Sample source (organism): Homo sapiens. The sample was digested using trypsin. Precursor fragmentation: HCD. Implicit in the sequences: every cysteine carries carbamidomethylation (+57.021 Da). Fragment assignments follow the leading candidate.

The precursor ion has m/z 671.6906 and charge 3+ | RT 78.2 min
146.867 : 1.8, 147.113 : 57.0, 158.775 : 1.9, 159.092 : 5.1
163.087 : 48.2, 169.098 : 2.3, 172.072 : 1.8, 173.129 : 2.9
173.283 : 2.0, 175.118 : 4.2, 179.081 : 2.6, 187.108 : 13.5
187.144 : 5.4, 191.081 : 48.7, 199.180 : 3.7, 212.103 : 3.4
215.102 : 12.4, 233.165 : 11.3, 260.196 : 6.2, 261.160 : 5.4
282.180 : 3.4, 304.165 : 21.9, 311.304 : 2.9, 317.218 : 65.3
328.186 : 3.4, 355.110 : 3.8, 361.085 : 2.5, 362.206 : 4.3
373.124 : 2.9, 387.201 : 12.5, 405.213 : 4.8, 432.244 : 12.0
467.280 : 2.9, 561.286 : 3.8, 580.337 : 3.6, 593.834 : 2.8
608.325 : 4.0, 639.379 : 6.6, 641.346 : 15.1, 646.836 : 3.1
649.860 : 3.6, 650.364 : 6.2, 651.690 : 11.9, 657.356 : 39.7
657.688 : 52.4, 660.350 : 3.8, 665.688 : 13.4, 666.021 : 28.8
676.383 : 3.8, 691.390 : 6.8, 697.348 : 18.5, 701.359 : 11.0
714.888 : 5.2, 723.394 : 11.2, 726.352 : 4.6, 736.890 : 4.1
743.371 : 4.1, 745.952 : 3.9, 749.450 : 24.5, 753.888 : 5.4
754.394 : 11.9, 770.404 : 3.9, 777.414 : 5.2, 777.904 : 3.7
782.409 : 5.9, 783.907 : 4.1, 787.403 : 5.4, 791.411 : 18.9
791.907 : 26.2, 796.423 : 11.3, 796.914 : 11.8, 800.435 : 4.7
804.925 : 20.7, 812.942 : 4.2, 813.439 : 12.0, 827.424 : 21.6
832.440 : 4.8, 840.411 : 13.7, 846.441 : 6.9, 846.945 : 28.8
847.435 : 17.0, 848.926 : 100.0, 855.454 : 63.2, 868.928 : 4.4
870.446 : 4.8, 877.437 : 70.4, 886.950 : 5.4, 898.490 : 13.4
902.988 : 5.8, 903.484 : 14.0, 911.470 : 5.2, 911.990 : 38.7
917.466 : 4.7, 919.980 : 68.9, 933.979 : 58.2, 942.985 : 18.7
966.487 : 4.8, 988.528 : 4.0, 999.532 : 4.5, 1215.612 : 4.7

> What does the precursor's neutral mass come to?
Taking the proton mass 1.00728 off the m/z and then multiplying by 3 gives 2012.050 Da.

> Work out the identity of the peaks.
147.113 = y1 +K; 260.196 = y2 +L; 317.218 = y3 +G; 432.244 = y4 +D; 561.286 = y5 +E; 832.440 = y8 +ISA; 649.860 = y12^2; 723.394 = y13^2 +F; 804.925 = y14^2 +Y; 855.454 = y15^2 +T; 911.990 = y16^2 +L; 191.081 = b1 +[Carbamyl]-F; 304.165 = b2 +L; 405.213 = b3 +T; 791.411 = b13^2; 848.926 = b14^2 +D; 877.437 = b15^2 +G; 933.979 = b16^2 +L; 641.346 = y12-NH3^2; 714.888 = y13-NH3^2; 846.441 = y15-H2O^2; 846.945 = y15-NH3^2; 902.988 = y16-H2O^2; 903.484 = y16-NH3^2; 387.201 = b3-H2O; 782.409 = b13-H2O^2; 840.411 = b14-NH3^2; 868.928 = b15-NH3^2; 163.087 = a1; 665.688 = prec-H2O^3; 467.280 = PGRR internal; 666.021 = prec-H2O^3 isotope; 791.907 = b13^2 isotope

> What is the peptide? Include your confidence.
#1 [Carbamyl]-FLTYFPGRRISAEDGLK (99%)